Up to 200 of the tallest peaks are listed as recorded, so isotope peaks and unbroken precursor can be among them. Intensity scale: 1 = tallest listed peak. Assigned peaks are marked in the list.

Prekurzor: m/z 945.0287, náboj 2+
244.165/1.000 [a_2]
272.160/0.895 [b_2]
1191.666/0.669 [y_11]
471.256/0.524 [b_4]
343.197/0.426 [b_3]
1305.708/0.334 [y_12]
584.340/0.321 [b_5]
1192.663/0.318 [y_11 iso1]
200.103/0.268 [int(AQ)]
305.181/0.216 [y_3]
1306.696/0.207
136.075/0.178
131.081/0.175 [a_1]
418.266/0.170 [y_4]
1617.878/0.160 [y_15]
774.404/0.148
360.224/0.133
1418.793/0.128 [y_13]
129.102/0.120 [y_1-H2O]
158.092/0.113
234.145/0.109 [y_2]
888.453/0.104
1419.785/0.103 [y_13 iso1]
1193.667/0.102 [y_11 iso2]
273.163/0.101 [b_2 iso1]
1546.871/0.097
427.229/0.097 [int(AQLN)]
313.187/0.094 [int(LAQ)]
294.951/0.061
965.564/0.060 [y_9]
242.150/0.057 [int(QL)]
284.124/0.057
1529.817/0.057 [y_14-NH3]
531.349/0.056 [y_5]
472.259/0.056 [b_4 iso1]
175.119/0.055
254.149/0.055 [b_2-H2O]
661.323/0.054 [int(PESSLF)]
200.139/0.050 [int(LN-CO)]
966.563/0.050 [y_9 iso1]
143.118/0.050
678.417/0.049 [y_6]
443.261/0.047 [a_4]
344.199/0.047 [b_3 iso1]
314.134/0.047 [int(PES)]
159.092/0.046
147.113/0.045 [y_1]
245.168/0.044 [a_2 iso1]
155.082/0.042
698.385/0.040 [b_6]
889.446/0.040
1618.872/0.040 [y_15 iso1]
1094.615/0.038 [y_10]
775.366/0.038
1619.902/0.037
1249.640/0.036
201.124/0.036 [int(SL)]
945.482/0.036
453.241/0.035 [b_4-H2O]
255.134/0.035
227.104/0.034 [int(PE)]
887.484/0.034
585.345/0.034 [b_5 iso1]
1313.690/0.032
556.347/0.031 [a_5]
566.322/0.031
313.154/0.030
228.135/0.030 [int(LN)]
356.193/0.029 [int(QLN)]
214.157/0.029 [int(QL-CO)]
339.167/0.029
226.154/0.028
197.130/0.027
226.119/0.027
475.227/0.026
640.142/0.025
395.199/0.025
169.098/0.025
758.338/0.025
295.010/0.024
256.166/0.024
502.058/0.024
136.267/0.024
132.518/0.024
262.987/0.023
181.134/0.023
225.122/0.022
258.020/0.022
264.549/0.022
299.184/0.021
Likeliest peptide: [Carbamidomethyl]-TLAQLNPESSLFIIASK, probability 0.70; else another sequence or form, probability 0.30
Measured neutral mass: 1888.043 Da

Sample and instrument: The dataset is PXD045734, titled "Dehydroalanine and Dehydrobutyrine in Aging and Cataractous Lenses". The sample comes from Homo sapiens. Sample conditions: material: lens fiber cells; extract: urea-insoluble fraction; lens region: cortex. The proteins underwent trypsin digestion. The spectra come from Q Exactive, and fragmentation was by HCD.